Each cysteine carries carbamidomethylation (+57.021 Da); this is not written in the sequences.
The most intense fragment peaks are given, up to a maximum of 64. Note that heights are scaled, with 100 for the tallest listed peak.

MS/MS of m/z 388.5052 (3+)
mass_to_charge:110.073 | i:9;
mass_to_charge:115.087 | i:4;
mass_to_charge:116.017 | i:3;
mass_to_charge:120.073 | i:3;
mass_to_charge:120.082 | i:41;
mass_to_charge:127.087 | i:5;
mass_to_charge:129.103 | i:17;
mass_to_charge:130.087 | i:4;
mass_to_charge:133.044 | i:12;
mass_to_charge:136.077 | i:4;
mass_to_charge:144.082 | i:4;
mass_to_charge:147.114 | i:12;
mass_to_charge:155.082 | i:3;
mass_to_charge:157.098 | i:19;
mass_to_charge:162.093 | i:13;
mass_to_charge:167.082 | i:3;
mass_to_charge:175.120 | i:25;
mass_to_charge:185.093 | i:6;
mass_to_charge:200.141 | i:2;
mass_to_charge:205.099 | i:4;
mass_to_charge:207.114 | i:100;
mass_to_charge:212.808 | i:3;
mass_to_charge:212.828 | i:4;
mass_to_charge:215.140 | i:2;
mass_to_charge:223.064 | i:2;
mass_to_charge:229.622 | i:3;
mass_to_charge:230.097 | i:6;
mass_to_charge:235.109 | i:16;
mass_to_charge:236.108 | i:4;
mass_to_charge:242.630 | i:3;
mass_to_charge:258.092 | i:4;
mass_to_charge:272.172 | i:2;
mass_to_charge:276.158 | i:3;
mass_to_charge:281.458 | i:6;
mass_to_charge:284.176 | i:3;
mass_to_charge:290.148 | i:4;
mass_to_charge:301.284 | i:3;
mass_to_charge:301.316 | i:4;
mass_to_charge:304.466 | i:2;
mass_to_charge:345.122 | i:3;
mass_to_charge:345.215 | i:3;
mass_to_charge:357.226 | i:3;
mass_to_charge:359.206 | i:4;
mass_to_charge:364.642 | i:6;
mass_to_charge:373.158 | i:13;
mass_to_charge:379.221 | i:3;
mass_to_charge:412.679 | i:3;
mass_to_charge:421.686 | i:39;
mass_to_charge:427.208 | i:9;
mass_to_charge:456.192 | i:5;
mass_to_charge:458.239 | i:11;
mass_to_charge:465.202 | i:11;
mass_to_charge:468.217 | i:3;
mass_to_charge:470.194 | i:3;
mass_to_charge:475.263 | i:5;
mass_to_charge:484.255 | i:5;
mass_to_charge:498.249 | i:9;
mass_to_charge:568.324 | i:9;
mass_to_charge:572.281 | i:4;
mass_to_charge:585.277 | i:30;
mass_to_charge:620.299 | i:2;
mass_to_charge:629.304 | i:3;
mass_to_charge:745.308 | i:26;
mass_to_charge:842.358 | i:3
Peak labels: 175.120 is y1 +R, 290.148 is y2 +D, 427.208 is y3 +H, 498.249 is y4 +A, 585.277 is y5 +S, 745.308 is y6 +C, 373.158 is y6++, 842.358 is y7 +P, 421.686 is y7++, 281.458 is y7+++, 465.202 is y8++ +S, 235.109 is b2 +SF, 364.642 is y6-NH3++, 412.679 is y7-H2O++, 456.192 is y8-H2O++, 207.114 is a2, 157.098 is int. SP-CO, 167.082 is int. SP-H2O, 185.093 is int. SP, 230.097 is int. PC-CO, 258.092 is int. PC, 345.122 is int. SPC, 110.073 is imm(H), 120.082 is imm(F), 133.044 is imm(C(cam))
Putative peptide: SFSPCSAHDR
Certainty: 0.99
Could also be: none close
Calculated monoisotopic mass: 1162.4826 Da; Mass error: +9.6 ppm; Share of listed intensity explained: 70%; Protein match: Insulin-like growth factor-binding protein 4 (IGFBP4, P22692); Protein positions: 127-136; Taxon: Homo sapiens; Precursor neutral mass: 1162.494 Da; Peptide ends: one end was not made by the enzyme

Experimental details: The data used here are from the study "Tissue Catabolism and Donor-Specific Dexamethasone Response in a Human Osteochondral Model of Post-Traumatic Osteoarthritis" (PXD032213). The biological source of the sample is Homo sapiens. Enzyme: trypsin. Data were collected with HCD fragmentation on Q Exactive HF-X.